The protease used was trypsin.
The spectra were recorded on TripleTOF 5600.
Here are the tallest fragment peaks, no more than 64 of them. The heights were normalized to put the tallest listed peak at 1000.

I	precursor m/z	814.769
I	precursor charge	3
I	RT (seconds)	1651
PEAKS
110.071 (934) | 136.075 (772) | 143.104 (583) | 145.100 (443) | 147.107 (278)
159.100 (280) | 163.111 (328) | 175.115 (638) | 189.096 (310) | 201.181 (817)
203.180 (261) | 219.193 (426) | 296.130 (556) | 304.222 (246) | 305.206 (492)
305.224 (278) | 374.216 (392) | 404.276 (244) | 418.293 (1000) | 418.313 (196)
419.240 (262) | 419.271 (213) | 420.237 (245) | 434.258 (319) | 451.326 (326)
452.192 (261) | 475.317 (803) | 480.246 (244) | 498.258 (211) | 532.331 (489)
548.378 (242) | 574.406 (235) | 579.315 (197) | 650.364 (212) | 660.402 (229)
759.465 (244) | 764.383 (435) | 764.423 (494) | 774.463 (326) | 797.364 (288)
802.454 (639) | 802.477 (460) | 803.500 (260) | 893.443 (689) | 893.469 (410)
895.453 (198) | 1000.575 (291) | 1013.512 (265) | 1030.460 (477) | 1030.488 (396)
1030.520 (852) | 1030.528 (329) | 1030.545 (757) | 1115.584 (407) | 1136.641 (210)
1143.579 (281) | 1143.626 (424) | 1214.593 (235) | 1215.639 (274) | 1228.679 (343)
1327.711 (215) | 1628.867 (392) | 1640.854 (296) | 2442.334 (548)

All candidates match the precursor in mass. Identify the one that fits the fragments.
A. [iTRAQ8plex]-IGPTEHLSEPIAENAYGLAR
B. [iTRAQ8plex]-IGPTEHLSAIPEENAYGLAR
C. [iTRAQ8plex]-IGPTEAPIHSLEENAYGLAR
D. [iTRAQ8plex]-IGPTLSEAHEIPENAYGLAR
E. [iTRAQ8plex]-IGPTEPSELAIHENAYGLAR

Choice E ([iTRAQ8plex]-IGPTEPSELAIHENAYGLAR).

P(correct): 0.99
Marked peaks:
110.07,imm H
136.08,imm Y
418.29,b1
475.32,b2
498.26,int. PSELA
579.32,y5
650.36,y6
774.46,a5
802.45,b5
893.44,y8
1030.52,y9
1115.58,b8
1143.58,y10
1228.68,b9
1327.71,y12
1640.85,y15